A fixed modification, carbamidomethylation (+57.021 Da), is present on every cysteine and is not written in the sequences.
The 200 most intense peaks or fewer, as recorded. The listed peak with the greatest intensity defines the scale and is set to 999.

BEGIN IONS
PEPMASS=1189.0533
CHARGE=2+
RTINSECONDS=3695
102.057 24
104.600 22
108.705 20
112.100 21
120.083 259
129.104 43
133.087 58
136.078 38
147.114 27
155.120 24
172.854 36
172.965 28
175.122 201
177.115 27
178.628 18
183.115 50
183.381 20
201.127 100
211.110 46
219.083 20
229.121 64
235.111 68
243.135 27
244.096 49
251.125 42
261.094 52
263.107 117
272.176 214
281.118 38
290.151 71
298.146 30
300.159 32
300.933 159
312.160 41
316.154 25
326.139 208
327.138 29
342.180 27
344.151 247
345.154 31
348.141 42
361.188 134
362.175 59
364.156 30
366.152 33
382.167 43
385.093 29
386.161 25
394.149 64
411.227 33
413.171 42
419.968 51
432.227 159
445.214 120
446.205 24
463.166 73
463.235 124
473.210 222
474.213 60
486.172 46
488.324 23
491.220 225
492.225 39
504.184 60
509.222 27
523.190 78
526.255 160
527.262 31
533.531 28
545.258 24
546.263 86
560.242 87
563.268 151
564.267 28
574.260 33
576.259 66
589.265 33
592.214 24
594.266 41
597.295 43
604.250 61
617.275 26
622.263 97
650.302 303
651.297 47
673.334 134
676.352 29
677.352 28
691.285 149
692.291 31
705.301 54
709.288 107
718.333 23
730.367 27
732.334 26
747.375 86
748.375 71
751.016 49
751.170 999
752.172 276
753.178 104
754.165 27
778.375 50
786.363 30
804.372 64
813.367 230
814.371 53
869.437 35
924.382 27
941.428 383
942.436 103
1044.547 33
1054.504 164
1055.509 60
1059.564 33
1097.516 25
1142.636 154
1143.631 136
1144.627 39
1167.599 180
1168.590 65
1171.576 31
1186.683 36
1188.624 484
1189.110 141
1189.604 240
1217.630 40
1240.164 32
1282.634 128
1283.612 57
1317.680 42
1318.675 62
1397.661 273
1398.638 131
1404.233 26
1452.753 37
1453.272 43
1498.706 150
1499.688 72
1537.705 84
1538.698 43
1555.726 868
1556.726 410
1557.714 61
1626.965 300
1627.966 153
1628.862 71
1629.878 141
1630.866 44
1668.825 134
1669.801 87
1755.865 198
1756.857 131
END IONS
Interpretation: EVDFMSIGTN[+0.9840]DLIQYSMAADR (prob. 98%)
Mods: deamidation on N10
Theoretical neutral mass: 2376.0614 Da
Precursor error: +12.9 ppm
Backbone bonds with an ion: 19 of 20
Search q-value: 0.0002
Observed mass: 2376.092 Da
Residues whose order the peaks leave open: E1-V2
Interpreted peaks:
1555.726 y14
1556.726 y14 M+1
941.428 y8
650.302 y6
1397.661 y12
120.083 immonium F
344.151 b3
813.367 y7
491.220 b4
473.210 b4-H2O
326.139 b3-H2O
175.122 y1
1167.599 y10
1054.504 y9
432.227 y4
563.268 y5
1498.706 y13
691.285 b6-H2O
361.188 y3
1668.825 y15
1282.634 y11
263.107 int DF
942.436 y8 M+1
201.127 a2
622.263 b5
1537.705 y14-H2O
290.151 y2
235.111 int DF-CO
804.372 b7-H2O
394.149 int DFM
229.121 b2
604.250 b5-H2O
1055.509 y9 M+1
474.213 b4-H2O M+1
362.175 int VDF
814.371 y7 M+1
778.375 y14++
211.110 b2-H2O
1538.698 y14-H2O M+1
348.141 int FMS-H2O
594.266 a5
492.225 b4 M+1
136.078 immonium Y
366.152 int FMS
345.154 b3 M+1
692.291 b6-H2O M+1
564.267 y5 M+1
316.154 a3
545.258 y5-H2O
102.057 a1
219.083 int MS

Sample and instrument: Sample details: material: bacterial cells; medium: meat simulation medium; time: exponential growth phase. Protease for the digest: trypsin. Acquisition: HCD on Q Exactive HF-X.